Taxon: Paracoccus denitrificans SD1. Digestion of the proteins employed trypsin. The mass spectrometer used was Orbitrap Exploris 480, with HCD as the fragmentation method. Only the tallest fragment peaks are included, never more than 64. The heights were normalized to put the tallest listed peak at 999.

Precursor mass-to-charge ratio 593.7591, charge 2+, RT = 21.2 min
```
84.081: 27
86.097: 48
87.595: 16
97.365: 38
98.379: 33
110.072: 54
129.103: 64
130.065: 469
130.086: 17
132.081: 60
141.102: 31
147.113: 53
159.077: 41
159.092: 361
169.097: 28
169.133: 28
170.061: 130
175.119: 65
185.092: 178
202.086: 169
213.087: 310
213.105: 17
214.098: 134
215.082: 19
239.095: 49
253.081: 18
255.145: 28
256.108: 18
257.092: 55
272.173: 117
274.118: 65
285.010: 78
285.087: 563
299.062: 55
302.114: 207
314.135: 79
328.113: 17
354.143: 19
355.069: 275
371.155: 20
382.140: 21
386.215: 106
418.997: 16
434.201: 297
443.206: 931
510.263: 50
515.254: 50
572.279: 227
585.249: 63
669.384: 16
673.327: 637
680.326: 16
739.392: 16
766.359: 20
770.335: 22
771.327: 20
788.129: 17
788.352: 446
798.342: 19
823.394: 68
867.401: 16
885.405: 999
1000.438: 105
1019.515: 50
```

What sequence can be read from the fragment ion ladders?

Charge 2+ and m/z 593.7591 put the neutral mass of the precursor at 1185.504 Da.

Take water plus a proton (19.018) as the start and read the y series from the C-terminus:
y1 175.119: +156.101 = R
y2 272.173: +97.054 = P
y3 386.215: +114.042 = N
y4 515.254: +129.039 = E
y5 572.279: +57.025 = G
y6 673.327: +101.048 = T
y7 788.352: +115.025 = D
y8 885.405: +97.053 = P
y9 1000.438: +115.033 = D
From: last y ion; to: whole peptide (MH+); difference: 186.07 = W

The peptide comes out as WDPDTGENPR, calculated mass 1185.505 Da.

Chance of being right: 99%
Identified fragments: 175.119 -> y(1), 272.173 -> y(2), 386.215 -> y(3), 515.254 -> y(4), 572.279 -> y(5), 673.327 -> y(6), 788.352 -> y(7), 885.405 -> y(8), 443.206 -> y(8)^2, 1000.438 -> y(9), 302.114 -> b(2), 255.145 -> y(2)-17, 771.327 -> y(7)-17, 867.401 -> y(8)-18, 434.201 -> y(8)-18^2, 274.118 -> a(2), 585.249 -> precursor-17^2, 159.077 -> internal TG, 185.092 -> internal DP-28, 213.087 -> internal DP, 314.135 -> internal PDT, 328.113 -> internal DPD, 371.155 -> internal PDTG, 159.092 -> imm W